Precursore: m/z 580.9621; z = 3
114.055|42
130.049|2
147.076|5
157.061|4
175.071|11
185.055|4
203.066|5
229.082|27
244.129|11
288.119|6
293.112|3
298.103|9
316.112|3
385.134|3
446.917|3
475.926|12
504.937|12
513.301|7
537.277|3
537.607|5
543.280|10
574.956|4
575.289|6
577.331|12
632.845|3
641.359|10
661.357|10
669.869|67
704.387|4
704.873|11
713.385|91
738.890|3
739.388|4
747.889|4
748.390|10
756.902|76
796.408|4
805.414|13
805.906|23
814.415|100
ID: [Acetyl]-ADSSGQQGKGRRVQPQ
Probability correct: 99%
Modified residues: acetylation on the N-terminus
Theoretical neutral mass: 1739.8663 Da
Precursor error: -1.1 ppm
Matched intensity: 96%
Source protein: Cysteine--tRNA ligase, cytoplasmic (CARS1, P49589)
Location: 2-17
Neutral mass: 1739.864 Da
Order not fixed by the main ion series: G8-Q14
Labelled peaks:
114.055|42 "b1"
130.049|2 "y1-NH3"
147.076|5 "y1"
157.061|4 "SS-H2O internal"
175.071|11 "SS internal"
185.055|4 "DS-H2O internal"
203.066|5 "DS internal"
229.082|27 "b2"
244.129|11 "y2"
288.119|6 "a3"
293.112|3 "?"
298.103|9 "b3-H2O"
316.112|3 "b3"
385.134|3 "b4-H2O"
446.917|3 "?"
475.926|12 "y13^3+"
504.937|12 "y14^3+"
513.301|7 "y9^2+"
537.277|3 "?"
537.607|5 "?"
543.280|10 "y15^3+"
574.956|4 "precursor-H2O^3+"
575.289|6 "precursor-NH3^3+"
577.331|12 "y10^2+"
632.845|3 "y11-NH3^2+"
641.359|10 "y11^2+"
661.357|10 "y12-NH3^2+"
669.869|67 "y12^2+"
704.387|4 "y13-H2O^2+"
704.873|11 "y13-NH3^2+"
713.385|91 "y13^2+"
738.890|3 "?"
739.388|4 "?"
747.889|4 "y14-H2O^2+"
748.390|10 "y14-NH3^2+"
756.902|76 "y14^2+"
796.408|4 "?"
805.414|13 "y15-H2O^2+"
805.906|23 "y15-NH3^2+"
814.415|100 "y15^2+"

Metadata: Source organism: Homo sapiens. Fragmentation was done with HCD.